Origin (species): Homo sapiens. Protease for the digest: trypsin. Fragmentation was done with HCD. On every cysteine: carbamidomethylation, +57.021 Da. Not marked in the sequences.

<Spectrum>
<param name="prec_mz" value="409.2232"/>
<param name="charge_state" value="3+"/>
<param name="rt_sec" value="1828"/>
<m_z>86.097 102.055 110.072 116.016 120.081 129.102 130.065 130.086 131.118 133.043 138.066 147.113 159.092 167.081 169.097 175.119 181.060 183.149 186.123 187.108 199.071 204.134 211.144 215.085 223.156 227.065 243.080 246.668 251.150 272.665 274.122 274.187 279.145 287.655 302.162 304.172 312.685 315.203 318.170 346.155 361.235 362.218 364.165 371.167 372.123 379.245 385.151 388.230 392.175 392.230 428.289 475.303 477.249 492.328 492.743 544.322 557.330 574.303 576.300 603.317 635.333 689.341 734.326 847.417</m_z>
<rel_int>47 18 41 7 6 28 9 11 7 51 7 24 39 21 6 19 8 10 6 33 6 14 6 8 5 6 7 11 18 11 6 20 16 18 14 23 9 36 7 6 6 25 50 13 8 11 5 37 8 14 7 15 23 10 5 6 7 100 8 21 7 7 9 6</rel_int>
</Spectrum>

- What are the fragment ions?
  147.113 is y1, 204.134 is y2, 364.165 is y3, 477.249 is y4, 574.303 is y5, 287.655 is y5++, 734.326 is y6, 847.417 is y7, 492.743 is y8++, 379.245 is b3, 492.328 is b4, 246.668 is b4++, 129.102 is y1-H2O, 130.086 is y1-NH3, 186.123 is y2-H2O, 187.108 is y2-NH3, 346.155 is y3-H2O, 361.235 is b3-H2O, 362.218 is b3-NH3, 475.303 is b4-NH3, 635.333 is b5-NH3, 318.170 is b5-NH3++, 183.149 is int. PL-CO, 211.144 is int. PL, 223.156 is int. LH-CO, 251.150 is int. LH, 274.122 is int. LC, 86.097 is L/I immonium, 110.072 is H immonium, 133.043 is C(cam) immonium

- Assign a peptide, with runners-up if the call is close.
  1. KLHLCPLCGK	99%